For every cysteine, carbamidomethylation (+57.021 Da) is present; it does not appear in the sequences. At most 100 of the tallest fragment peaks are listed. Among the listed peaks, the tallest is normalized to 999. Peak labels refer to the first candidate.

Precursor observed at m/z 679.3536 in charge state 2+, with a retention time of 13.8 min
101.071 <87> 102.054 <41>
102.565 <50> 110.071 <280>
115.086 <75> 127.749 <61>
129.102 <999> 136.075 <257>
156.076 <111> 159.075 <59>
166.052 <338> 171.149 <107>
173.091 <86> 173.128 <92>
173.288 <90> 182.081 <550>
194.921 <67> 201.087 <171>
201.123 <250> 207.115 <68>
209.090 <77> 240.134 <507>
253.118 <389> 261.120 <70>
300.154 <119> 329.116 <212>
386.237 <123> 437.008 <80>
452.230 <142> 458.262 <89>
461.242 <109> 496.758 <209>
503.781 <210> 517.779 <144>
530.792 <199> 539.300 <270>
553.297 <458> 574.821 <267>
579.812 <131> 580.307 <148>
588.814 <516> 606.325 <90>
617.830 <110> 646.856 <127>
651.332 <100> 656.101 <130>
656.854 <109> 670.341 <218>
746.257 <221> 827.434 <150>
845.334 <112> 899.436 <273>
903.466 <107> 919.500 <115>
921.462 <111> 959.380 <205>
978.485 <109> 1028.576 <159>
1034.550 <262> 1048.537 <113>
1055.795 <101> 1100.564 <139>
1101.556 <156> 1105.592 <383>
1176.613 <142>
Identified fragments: 182.081 [y1], 253.118 [y2], 1100.564 [y9], 386.237 [b3], 921.462 [b7], 461.242 [b7^2], 1034.550 [b8], 517.779 [b8^2], 1105.592 [b9], 553.297 [b9^2], 1176.613 [b10], 588.814 [b10^2], 240.134 [b2-H2O], 903.466 [b7-H2O], 452.230 [b7-H2O^2], 579.812 [b10-H2O^2], 580.307 [b10-NH3^2], 670.341 [precursor-H2O^2], 300.154 [internal DIA], 102.054 [imm(E)], 136.075 [imm(Y)]
Possible peptides:
* KEKYEKDIAAY - 99%
Theoretical neutral mass: 1356.6925 Da; Precursor error: +0.1 ppm; Matched intensity: 41%; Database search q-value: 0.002; Observed mass: 1356.693 Da; Residues the ladder does not order: K1-E2, Y4-D7

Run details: The sample originates from Homo sapiens. Sample conditions: material: sperm; extract: acid-extracted protamines, gel bands of protamine 1 and 2. Enzyme: chymotrypsin. Acquisition instrument: Orbitrap Fusion Lumos.